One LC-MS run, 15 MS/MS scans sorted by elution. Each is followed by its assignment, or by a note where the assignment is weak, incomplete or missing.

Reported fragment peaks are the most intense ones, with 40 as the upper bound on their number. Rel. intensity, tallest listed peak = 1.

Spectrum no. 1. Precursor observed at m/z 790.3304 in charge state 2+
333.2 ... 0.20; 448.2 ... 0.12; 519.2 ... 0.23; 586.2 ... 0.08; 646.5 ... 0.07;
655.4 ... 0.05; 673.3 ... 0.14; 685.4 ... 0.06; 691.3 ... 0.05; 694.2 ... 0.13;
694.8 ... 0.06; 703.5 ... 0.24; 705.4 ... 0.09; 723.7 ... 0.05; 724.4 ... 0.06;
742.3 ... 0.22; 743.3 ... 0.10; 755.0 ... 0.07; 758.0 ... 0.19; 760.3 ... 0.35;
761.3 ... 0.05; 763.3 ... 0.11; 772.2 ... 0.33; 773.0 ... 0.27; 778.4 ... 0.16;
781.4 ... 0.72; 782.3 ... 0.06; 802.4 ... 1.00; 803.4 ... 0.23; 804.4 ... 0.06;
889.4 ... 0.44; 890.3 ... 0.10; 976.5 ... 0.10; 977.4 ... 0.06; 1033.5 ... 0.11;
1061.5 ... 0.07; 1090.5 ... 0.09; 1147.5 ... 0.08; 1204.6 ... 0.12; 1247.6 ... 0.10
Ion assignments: nothing assigned
Proposed sequence: none found

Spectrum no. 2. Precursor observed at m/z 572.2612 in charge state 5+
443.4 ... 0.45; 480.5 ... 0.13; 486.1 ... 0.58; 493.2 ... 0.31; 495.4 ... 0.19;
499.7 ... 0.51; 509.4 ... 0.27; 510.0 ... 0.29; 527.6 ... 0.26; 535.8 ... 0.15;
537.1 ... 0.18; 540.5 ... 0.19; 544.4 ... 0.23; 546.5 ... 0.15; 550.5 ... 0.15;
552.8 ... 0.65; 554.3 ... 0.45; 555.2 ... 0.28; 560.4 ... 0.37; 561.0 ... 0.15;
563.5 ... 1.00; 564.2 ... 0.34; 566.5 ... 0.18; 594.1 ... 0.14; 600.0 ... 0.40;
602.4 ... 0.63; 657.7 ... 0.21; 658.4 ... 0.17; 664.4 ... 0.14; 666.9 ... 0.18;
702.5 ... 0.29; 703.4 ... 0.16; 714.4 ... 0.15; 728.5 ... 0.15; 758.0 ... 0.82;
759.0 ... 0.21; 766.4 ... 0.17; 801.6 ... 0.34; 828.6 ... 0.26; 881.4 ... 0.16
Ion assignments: nothing assigned
Proposed sequence: no confident match

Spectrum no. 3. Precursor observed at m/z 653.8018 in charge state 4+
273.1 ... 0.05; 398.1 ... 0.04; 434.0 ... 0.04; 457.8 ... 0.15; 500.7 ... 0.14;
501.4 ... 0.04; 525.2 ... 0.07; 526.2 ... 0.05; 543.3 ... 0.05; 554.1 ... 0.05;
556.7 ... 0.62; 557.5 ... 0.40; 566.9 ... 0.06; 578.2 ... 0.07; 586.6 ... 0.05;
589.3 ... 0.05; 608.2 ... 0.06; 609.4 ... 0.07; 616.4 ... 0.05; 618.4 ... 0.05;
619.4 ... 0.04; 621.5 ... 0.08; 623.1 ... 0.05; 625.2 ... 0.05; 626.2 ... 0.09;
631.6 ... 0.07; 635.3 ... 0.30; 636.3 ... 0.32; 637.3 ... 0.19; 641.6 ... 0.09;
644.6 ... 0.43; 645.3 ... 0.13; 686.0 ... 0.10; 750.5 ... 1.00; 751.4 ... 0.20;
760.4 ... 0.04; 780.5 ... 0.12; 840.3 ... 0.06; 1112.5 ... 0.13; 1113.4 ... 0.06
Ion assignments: 457.8 y12³⁺; 645.3 b6-H2O; 635.3 a6; 500.7 y13³⁺ or b9²⁺; 686.0 y12²⁺ or b12²⁺; 750.5 y13²⁺ or b13²⁺
Proposed sequence: TC[+57.0215]SQVSSYSLEQESNGEIEHVTK
Match confidence: 0.90
Bond coverage: 1 of 22
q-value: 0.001
Residues whose order the peaks leave open: T1-E11, Q12-K23

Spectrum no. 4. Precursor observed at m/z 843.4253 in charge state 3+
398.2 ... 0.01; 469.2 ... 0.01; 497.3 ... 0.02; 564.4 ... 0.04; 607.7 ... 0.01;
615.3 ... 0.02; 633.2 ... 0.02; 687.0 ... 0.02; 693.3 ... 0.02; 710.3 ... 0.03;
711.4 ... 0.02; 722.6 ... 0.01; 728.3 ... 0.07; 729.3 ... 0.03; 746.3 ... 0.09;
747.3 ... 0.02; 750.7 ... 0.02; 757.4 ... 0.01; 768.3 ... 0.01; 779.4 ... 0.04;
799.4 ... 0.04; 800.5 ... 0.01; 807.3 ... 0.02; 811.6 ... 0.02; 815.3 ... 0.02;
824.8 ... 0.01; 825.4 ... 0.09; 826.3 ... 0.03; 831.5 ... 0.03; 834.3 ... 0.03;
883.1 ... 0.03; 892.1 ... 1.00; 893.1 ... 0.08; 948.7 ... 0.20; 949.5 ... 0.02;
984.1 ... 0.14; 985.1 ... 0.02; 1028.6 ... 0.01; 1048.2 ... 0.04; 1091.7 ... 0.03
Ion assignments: 564.4 y10²⁺; 687.0 y13²⁺ +GTS; 892.1 y17²⁺; 948.7 y18²⁺ +L; 984.1 y19²⁺ +A; 1048.2 y20²⁺ +Q; 1091.7 y21²⁺ +S; 633.2 b7; 746.3 b8 +L; 615.3 b7-H2O; 747.3 b8+i
Proposed sequence: GSDSSQALPGQQGTSPPARPHSPLR
Match confidence: 0.90
Bond coverage: 7 of 24
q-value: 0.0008
Residues whose order the peaks leave open: G1-S4, P9-Q12, G13-S15, P16-R25

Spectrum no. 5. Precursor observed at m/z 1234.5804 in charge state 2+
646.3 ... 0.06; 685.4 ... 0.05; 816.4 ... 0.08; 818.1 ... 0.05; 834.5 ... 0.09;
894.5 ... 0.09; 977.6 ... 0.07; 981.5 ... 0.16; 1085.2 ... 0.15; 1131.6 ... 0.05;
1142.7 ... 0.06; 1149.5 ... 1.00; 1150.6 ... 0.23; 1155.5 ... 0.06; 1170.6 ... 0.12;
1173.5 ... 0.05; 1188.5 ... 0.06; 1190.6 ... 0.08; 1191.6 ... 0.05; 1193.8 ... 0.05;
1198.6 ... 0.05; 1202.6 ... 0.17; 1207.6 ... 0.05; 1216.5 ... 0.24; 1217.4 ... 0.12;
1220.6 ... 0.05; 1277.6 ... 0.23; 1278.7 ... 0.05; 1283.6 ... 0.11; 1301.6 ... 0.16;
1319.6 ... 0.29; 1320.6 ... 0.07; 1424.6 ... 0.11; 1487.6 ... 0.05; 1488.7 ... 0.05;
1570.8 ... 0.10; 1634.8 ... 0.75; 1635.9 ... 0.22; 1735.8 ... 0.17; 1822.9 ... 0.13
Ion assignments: 894.5 y8; 981.5 y9 +S; 1149.5 y11 +PA; 1277.6 y13 +GA; 1424.6 y14 +M[+15.9949]; 1634.8 y16 +PL; 818.1 y16²⁺; 1735.8 y17 +T; 1822.9 y18 +S; 977.6 y19²⁺ +M; 1085.2 y22²⁺ +SGA; 1142.7 y23²⁺ +D; 646.3 b7; 834.5 b9 +ST; 1191.6 b12 +PLM[+15.9949]; 1319.6 b14 +GA; 1487.6 b16 +PA; 1131.6 y11-H2O; 1202.6 y12-H2O; 816.4 b9-H2O; 1173.5 b12-H2O; 1301.6 b14-H2O; 1150.6 y11+i; 1278.7 y13+i; 1320.6 b14+i; 1488.7 b16+i; 1635.9 y16+i
Proposed sequence: ALDSGAMSTPLM[+15.9949]GAPASGNM[+15.9949]STLQK
Match confidence: 0.99
Bond coverage: 11 of 24
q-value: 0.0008
Residues whose order the peaks leave open: A1-L2, S4-A6, P10-L11, G13-A14, P15-A16, G18-K25

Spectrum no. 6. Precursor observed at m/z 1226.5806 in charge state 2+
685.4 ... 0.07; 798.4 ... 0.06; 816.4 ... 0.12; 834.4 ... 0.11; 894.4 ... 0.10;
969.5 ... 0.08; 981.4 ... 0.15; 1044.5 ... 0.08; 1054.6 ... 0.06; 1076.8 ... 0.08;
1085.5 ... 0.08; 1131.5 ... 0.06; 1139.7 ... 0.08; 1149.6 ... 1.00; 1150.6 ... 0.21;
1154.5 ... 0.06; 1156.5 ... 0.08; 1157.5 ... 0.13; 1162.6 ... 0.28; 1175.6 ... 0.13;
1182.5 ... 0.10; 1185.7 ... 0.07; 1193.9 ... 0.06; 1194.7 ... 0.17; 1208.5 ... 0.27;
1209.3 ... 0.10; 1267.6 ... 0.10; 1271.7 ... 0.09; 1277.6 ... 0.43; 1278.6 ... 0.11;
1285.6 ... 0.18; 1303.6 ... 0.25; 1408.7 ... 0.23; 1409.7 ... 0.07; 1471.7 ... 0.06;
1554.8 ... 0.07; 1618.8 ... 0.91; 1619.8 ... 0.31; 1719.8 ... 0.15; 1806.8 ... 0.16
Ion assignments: 894.4 y8; 981.4 y9 +S; 1149.6 y11 +PA; 1277.6 y13 +GA; 1408.7 y14 +M; 1618.8 y16 +PL; 1719.8 y17 +T; 1806.8 y18 +S; 969.5 y19²⁺ +M; 834.4 b9; 1044.5 b11 +PL; 1175.6 b12 +M; 1303.6 b14 +GA; 1471.7 b16 +PA; 1131.5 y11-H2O; 816.4 b9-H2O; 1157.5 b12-H2O; 1285.6 b14-H2O; 1150.6 y11+i; 1278.6 y13+i; 1409.7 y14+i; 1619.8 y16+i
Proposed sequence: ALDSGAMSTPLMGAPASGNM[+15.9949]STLQK
Match confidence: 0.90
Bond coverage: 9 of 24
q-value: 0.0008
Residues whose order the peaks leave open: A1-A6, P10-L11, G13-A14, P15-A16, G18-K25

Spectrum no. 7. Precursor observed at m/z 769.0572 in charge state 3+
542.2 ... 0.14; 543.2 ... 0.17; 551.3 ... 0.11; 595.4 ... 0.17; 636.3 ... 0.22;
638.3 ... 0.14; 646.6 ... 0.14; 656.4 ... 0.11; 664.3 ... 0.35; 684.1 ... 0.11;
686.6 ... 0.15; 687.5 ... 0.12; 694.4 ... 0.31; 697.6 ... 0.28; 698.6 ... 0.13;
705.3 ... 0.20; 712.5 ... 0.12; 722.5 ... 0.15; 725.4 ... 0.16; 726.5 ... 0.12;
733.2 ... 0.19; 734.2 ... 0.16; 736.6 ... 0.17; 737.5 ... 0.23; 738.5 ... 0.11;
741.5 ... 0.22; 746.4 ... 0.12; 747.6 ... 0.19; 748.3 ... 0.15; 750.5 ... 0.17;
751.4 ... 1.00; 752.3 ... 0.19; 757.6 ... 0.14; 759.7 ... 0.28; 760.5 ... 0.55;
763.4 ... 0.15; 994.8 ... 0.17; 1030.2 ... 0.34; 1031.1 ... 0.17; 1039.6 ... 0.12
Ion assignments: nothing assigned
Proposed sequence: no reliable match

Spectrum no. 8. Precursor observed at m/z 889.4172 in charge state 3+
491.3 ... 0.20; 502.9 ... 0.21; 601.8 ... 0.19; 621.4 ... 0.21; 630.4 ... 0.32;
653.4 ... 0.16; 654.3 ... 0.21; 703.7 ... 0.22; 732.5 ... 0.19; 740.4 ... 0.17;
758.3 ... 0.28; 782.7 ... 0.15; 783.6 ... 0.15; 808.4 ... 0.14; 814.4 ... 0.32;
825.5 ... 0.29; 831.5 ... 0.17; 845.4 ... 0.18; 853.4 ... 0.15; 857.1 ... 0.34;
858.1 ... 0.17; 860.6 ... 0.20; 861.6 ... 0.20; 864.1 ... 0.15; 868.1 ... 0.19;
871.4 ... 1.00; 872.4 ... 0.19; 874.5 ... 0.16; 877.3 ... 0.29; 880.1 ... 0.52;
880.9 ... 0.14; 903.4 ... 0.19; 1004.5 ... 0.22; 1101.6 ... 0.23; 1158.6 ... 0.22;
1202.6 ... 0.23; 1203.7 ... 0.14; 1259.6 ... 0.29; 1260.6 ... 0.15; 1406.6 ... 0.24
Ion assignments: 653.4 b14²⁺; 782.7 b16²⁺ +C[+57.0215]V; 831.5 b17-H2O²⁺
Proposed sequence: APSSGNSTRSDSSAC[+57.0215]VDDTLGQVGAVK
Match confidence: 0.55

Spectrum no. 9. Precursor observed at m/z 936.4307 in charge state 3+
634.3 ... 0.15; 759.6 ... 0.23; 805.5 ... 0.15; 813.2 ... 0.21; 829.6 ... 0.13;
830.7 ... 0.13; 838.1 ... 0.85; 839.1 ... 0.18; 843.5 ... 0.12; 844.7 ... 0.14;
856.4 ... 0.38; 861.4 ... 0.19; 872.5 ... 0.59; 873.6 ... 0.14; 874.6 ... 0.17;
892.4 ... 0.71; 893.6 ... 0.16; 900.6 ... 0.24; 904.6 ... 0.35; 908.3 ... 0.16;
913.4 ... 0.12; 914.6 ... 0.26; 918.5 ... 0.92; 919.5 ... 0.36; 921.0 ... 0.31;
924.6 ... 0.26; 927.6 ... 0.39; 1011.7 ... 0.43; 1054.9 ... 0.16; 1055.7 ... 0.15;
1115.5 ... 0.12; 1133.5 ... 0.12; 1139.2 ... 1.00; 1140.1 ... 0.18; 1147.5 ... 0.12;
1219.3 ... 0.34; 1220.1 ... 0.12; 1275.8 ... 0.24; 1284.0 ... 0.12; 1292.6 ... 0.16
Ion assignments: 1147.5 y10; 838.1 y15²⁺; 1011.7 y18²⁺ +YPS; 1054.9 y19²⁺ +S; 1139.2 y21²⁺ +PA; 1219.3 y22²⁺ +C[+57.0215]; 813.2 y22³⁺; 1275.8 y23²⁺ +I; 1133.5 b10; 904.6 b16²⁺; 1115.5 b10-H2O
Proposed sequence: QEIC[+57.0215]PASYPSPPGYIFDNTNSQGHK
Match confidence: 0.90
Bond coverage: 8 of 24
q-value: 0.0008
Residues whose order the peaks leave open: Q1-E2, P5-A6, Y8-S10, P11-I15, D17-K25

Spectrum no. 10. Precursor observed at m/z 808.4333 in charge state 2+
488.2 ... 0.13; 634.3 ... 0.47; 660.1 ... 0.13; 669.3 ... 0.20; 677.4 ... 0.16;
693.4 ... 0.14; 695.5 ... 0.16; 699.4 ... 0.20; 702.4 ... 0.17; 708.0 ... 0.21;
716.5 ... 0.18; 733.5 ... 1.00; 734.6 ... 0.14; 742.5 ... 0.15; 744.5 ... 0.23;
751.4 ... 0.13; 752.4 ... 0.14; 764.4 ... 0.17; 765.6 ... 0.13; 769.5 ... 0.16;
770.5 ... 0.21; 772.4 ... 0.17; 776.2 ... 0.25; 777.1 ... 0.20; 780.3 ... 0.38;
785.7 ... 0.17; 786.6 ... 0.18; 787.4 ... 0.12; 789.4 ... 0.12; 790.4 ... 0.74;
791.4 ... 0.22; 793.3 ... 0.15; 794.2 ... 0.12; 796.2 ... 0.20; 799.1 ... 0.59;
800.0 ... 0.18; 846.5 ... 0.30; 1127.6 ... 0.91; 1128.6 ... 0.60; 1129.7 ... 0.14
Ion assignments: nothing assigned
Proposed sequence: no peptide assigned

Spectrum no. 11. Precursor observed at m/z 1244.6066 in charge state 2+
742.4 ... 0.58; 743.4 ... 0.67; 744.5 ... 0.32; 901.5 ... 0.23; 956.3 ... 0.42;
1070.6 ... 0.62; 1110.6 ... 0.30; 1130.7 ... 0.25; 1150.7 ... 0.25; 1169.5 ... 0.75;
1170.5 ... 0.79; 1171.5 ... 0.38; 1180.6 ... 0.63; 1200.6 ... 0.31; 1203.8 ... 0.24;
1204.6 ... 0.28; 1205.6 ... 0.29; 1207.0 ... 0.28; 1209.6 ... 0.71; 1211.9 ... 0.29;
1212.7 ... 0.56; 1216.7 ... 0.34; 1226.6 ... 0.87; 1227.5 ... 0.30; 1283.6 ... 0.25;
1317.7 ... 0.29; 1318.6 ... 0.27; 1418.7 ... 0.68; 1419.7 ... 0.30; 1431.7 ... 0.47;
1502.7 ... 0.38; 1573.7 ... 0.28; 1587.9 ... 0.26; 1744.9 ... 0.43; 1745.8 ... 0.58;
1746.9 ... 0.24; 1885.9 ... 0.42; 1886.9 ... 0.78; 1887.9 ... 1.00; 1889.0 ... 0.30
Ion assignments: 956.3 y8; 1431.7 y13; 1502.7 y14 +A; 1573.7 y15 +A
Proposed sequence: ALAAGISM[+15.9949]ALAASTSSLGC[+57.0215]YALC[+57.0215]GR
Match confidence: 0.60

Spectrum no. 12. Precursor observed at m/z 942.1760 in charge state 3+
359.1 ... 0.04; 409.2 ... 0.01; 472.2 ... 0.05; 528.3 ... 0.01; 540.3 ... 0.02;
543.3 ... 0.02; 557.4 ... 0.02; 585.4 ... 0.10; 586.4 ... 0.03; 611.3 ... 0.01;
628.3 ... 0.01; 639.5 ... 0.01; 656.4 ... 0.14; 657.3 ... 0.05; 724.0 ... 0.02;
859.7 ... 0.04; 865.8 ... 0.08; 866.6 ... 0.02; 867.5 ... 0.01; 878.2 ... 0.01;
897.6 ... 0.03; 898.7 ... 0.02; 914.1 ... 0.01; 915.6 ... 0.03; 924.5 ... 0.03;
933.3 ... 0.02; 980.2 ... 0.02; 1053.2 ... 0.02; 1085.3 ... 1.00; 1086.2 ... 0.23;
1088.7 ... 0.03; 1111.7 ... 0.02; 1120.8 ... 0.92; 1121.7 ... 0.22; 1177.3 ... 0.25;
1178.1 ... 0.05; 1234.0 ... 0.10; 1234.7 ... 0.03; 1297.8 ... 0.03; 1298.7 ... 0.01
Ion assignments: 897.6 y8; 915.6 y16²⁺; 1120.8 y20²⁺; 1177.3 y21²⁺ +I; 1234.0 y22²⁺ +L; 1297.8 y23²⁺ +Q; 359.1 b3 +MVQ; 472.2 b4 +L; 585.4 b5 +I; 1111.7 y20-H2O²⁺; 557.4 a5; 656.4 y6 or b6; 865.8 y23³⁺ or y15²⁺; 1085.3 y19²⁺ or b19²⁺; 586.4 b5+i
Proposed sequence: MVQLIAPLEVM[+15.9949]WNEAADLKPLALSR
Match confidence: 0.90
Bond coverage: 6 of 24
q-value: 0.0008
Residues whose order the peaks leave open: M1-V2, A6-E9, V10-D17, L18-R25

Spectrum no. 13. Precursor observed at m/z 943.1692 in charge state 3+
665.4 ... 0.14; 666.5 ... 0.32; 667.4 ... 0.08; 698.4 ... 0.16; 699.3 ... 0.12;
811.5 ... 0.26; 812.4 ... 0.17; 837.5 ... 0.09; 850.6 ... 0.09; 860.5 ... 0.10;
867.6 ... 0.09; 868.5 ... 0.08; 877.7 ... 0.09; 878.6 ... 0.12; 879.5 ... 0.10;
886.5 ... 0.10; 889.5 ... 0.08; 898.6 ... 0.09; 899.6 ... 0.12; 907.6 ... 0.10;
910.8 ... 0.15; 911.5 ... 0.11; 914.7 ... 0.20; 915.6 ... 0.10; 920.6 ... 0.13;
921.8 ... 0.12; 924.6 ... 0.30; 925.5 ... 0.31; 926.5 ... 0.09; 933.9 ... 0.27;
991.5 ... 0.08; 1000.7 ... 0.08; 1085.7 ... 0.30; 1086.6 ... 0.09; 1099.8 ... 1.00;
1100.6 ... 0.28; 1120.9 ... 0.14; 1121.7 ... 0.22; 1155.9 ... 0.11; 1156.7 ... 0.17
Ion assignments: nothing assigned
Proposed sequence: none found

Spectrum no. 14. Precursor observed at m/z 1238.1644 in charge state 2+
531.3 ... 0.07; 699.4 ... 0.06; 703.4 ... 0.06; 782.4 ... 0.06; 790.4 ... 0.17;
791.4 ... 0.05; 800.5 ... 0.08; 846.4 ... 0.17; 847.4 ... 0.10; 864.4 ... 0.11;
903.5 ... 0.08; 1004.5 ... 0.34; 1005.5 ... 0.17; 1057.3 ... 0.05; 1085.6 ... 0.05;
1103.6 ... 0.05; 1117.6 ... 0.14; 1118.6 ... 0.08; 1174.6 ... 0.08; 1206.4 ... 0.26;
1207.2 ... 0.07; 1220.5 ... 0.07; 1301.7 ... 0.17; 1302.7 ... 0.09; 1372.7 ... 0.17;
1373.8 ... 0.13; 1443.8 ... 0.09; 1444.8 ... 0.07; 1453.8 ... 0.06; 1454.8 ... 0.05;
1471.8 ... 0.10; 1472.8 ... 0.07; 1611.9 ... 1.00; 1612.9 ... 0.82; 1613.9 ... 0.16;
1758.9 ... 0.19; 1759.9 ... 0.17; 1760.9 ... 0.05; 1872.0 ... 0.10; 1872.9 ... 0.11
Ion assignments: 531.3 y5; 703.4 y7 +GD; 790.4 y8 +S; 903.5 y9 +L; 1004.5 y10 +T; 1117.6 y11 +I; 1301.7 y13 +AL; 1372.7 y14 +A; 1443.8 y15 +A; 1611.9 y17 +PA; 1758.9 y18 +M[+15.9949]; 1872.0 y19 +L; 1057.3 y21²⁺ +LQ; 864.4 b8; 1103.6 b11 +PAA; 1174.6 b12 +A; 1471.8 b15 +ALI; 699.4 b7-H2O; 846.4 b8-H2O; 1085.6 b11-H2O; 1453.8 b15-H2O; 791.4 y8+i; 1005.5 y10+i; 1118.6 y11+i; 1302.7 y13+i; 1373.8 y14+i; 1444.8 y15+i; 1472.8 b15+i; 1612.9 y17+i; 1759.9 y18+i; 1872.9 y19+i
Proposed sequence: GTGFLQLM[+15.9949]PAAAALITLSGDSPLSK
Match confidence: 0.99
Bond coverage: 13 of 24
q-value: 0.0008
Residues whose order the peaks leave open: G1-F4, L5-Q6, P9-A10, A13-L14, G19-D20, S21-K25

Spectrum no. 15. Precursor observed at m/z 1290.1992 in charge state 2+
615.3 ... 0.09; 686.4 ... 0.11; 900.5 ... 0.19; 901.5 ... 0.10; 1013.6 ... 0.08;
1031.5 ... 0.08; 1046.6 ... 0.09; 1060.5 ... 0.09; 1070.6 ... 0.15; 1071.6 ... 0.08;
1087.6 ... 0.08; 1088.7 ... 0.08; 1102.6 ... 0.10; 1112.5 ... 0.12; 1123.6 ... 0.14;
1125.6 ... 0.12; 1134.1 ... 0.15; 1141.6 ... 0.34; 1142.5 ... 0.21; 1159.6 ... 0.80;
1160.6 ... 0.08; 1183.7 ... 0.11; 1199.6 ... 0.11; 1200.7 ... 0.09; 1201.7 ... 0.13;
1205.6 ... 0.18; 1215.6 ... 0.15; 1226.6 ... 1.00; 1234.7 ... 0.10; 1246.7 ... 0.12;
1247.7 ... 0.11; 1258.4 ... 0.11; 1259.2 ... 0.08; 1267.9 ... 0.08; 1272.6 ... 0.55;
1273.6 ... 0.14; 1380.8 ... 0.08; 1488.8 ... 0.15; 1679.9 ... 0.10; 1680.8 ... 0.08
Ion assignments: 615.3 y5; 686.4 y6 +A; 900.5 y8 +TL; 1013.6 y9 +L; 1070.6 y10 +G; 1199.6 y11 +E; 1123.6 b10; 1380.8 b12 +QE; 1679.9 b15 +EGL; 901.5 y8+i; 1071.6 y10+i; 1200.7 y11+i; 1680.8 b15+i
Proposed sequence: DPLALIEELEQEEGLTLAQLVQK
Match confidence: 0.90
Bond coverage: 7 of 22
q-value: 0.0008
Residues whose order the peaks leave open: D1-E10, Q11-E12, T16-L17, Q19-K23

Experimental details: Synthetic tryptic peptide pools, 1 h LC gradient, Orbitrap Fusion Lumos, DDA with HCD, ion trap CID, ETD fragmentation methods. Experimental condition: run type: standard; material: synthetic tryptic peptide pool. Which fragmentation method? CID. Low-resolution MS/MS; allow 0.5 m/z on fragment masses. The peptides are synthetic standards.